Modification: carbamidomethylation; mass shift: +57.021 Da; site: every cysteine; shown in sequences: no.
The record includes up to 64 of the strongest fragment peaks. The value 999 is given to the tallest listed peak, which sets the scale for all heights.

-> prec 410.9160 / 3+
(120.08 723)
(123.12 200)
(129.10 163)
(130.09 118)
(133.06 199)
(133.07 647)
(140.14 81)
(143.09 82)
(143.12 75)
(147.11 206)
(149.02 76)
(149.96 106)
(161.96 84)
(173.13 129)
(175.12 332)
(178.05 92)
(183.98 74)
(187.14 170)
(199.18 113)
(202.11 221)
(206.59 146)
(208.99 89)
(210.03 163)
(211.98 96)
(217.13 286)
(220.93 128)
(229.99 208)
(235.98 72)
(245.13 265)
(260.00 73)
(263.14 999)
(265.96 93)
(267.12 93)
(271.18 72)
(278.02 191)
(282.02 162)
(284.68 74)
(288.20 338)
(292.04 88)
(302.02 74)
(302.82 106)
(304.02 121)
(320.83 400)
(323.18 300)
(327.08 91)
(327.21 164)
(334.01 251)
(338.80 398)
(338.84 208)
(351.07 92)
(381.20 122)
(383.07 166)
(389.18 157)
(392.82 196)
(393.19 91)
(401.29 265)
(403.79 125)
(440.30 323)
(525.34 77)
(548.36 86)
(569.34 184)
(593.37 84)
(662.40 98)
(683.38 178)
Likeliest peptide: RIGLENFLLR
P(correct): 99%
Other possibilities: none in contention
PTMs: none
Chemical formula: C56H95N17O14
Calculated mass: 1229.7244 Da
Error: +1.4 ppm
Explained intensity: 23%
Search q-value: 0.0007
Precursor neutral mass: 1229.726 Da
Residues whose order the peaks leave open: R1-G3
Peak identities: immonium F = 120.08; y2 = 288.20; y1 = 175.12; b4 = 440.30; y3 = 401.29; b5 = 569.34; b6 = 683.38; b3 = 327.21; y5 = 662.40; y4 = 548.36; y2-NH3 = 271.18

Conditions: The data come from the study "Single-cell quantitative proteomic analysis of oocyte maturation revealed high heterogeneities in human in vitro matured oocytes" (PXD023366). The origin of the sample is Homo sapiens. Recorded for this sample: material: oocyte (single cell); time: germinal vesicle stage; treatment: none (immature). The peptides come from proteins digested with trypsin. The measurements used Q Exactive HF as the mass spectrometer and HCD for fragmentation.